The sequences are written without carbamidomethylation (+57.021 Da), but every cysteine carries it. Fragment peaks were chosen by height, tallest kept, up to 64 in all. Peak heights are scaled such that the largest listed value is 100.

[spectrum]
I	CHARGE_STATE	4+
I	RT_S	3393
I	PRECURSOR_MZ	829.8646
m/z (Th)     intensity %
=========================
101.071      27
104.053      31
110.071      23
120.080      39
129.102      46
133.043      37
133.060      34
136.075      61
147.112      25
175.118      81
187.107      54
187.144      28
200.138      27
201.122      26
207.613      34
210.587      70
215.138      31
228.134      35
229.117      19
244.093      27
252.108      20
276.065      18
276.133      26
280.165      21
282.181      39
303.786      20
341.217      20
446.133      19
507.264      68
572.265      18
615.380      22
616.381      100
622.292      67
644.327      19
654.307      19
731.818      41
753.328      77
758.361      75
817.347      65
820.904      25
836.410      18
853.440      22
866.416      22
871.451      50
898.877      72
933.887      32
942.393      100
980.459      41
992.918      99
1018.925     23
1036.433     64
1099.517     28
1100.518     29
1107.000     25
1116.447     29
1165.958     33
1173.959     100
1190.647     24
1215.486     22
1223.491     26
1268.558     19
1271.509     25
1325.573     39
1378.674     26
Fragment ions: 101.071 [imm(Q)]; 104.053 [imm(M)]; 110.071 [imm(H)]; 120.080 [imm(F)]; 133.043 [imm(C(cam))]; 136.075 [imm(Y)]; 175.118 [y1]; 187.107 [b2]; 200.138 [internal-NL-CO]; 201.122 [internal-SL]; 228.134 [internal-NL]; 252.108 [internal-NH]; 276.065 [internal-DC]; 282.181 [b3-H2O]; 507.264 [y4]; 622.292 [y5]; 644.327 [b6]; 731.818 [y13^2]; 753.328 [y6]; 758.361 [b7]; 817.347 [y15^2]; 853.440 [b8-H2O]; 866.416 [y7]; 871.451 [b8]; 898.877 [y16^2]; 933.887 [y17-NH3^2]; 942.393 [y17^2]; 980.459 [y9]; 992.918 [y18^2]; 1036.433 [y19^2]; 1116.447 [y20^2]; 1173.959 [y21^2]; 1223.491 [y22^2]; 1268.558 [y11]; 1271.509 [y23-NH3^2]; 1325.573 [y12]
Top hit: VSLSEQNLVDCSTSYGNHGCQGGLMDNAFR (99%)
PTMs: only the fixed ones | Formula: C135H210N42O50S3 | Theoretical neutral mass: 3315.4343 Da | Cleavages seen: 20 of 29 | Order not fixed by the main ion series: V1-S2, L3-Q6, G16-N17, C20-Q21, N27-F29

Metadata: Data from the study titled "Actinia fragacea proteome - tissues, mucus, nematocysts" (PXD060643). Organism: Actinia fragacea. Conditions of this sample: extract: SDT buffer protein extract, trypsin digest. Protease for the digest: trypsin. How were the spectra acquired? On Q Exactive HF, using HCD.